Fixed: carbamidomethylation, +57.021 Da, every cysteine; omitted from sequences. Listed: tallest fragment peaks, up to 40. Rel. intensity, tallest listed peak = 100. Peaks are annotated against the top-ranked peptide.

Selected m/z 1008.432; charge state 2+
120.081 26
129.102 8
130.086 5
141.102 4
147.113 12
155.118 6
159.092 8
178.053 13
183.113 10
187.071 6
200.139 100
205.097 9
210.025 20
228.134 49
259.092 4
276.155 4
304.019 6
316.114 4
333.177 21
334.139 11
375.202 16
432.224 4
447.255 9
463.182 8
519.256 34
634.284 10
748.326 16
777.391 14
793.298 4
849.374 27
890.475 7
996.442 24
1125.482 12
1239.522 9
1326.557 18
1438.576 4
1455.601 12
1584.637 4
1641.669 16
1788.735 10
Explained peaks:
ion	m/z
y1	147.113
y2	276.155
y3	333.177
y4	519.256
y5	634.284
y6	748.326
y7	849.374
y8	996.442
y9	1125.482
y10	1239.522
y11	1326.557
y12	1455.601
y13	1584.637
y14	1641.669
y15	1788.735
b2	228.134
b3	375.202
b4	432.224
y1-H2O	129.102
y1-NH3	130.086
y12-NH3	1438.576
a2	200.139
internal GE	187.071
internal FG	205.097
internal EE	259.092
internal GEE	316.114
internal FGE	334.139
internal FGEE	463.182
F immonium	120.081
W immonium	159.092
Proposed peptide: NIFGEESNEFTNDWGEK, very high, 99%
Mods: none
Theoretical neutral mass: 2014.8545 Da
Backbone bonds with an ion: 15 of 16

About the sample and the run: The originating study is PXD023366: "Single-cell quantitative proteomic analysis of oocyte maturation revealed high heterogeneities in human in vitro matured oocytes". The analysed material came from Homo sapiens. The sample: material: oocyte (single cell); time: germinal vesicle stage; treatment: none (immature). Peptides were produced with trypsin as the protease. These are HCD spectra acquired on Q Exactive HF.